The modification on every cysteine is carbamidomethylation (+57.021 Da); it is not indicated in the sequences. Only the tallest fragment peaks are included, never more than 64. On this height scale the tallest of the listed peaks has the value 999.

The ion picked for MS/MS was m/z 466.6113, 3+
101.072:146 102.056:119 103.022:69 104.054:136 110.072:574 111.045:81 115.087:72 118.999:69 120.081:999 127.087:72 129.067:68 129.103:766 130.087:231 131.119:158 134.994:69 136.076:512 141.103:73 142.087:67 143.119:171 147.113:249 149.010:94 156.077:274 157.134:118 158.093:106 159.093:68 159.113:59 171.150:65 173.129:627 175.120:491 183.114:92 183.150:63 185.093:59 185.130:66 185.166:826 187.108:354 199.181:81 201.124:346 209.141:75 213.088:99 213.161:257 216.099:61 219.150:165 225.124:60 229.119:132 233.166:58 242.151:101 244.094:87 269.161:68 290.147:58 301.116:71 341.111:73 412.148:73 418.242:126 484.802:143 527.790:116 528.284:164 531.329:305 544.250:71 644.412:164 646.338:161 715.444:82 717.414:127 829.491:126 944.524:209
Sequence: LVIQDNAIIKDR
Posterior probability: 99%
Modifications: none
Monoisotopic mass: 1396.8038 Da
Share of listed intensity explained: 28%
Bonds covered: 9 of 11
Stretches of unproven order: L1-V2, I3-Q4
Assignments:
- immonium Q, 101.072
- y(1)-NH3, 158.093
- y(1), 175.120
- a(2), 185.166
- b(2), 213.161
- y(2), 290.147
- int DNA, 301.116
- y(3), 418.242
- y(9)-H2O++, 527.790
- y(9)-NH3++, 528.284
- y(4), 531.329
- y(5), 644.412
- y(6), 715.444
- y(7), 829.491
- y(8), 944.524

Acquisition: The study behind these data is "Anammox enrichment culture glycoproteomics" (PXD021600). The study's record names Candidatus Kuenenia stuttgartensis and Candidatus Brocadia sapporoensis. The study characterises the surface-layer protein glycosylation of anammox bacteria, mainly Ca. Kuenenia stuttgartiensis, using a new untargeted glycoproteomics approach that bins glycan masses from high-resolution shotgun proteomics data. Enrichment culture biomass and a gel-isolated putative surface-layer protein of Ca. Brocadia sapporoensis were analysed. Bead-beating lysis, TCA precipitation, reduction/alkylation, trypsin digestion, HLB desalting, optional ZIC glycopeptide enrichment or in-gel digestion; nanoLC C18 on Q Exactive Plus, DDA top10 (MS2 17K or 140K resolution). Protein cleavage by trypsin. Fragmentation = HCD.